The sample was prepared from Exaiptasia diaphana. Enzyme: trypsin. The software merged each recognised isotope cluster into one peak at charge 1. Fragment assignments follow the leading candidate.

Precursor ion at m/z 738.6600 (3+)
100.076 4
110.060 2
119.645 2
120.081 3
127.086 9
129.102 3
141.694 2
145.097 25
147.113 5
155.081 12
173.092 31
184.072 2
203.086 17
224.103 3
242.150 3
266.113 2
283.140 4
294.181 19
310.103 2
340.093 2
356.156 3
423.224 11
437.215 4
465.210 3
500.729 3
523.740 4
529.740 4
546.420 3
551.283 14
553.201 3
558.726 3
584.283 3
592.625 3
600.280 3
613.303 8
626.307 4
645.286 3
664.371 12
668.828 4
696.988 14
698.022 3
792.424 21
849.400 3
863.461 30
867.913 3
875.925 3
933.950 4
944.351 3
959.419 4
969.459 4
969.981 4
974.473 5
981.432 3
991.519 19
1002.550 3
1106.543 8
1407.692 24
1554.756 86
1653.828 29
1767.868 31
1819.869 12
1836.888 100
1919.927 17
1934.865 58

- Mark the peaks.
  imm. F (120.081); y(1)-H2O (129.102); a(2) (145.097); y(1) (147.113); b(2)-H2O (155.081); b(2) (173.092); y(2) (294.181); b(3) (340.093); b(4)-H3PO4 (356.156); y(3) (423.224); y(4) (551.283); b(5) (553.201); y(5) (664.371); y(6) (792.424)

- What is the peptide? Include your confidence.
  {"ATS[+79.9663]NVFAM[+15.9949]FDQNQIQEFK": 0.90, "AT[+79.9663]SNVFAM[+15.9949]FDQNQIQEFK": 0.10}

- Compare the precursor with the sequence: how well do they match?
  The expected m/z is 738.6573, making the error +3.7 ppm.

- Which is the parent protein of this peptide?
  EF-hand domain-containing protein (A0A913XCP3), residues 16 to 33.

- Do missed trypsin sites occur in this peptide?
  Zero missed sites.

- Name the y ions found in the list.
  y1, y2, y3, y4, y5 and y6.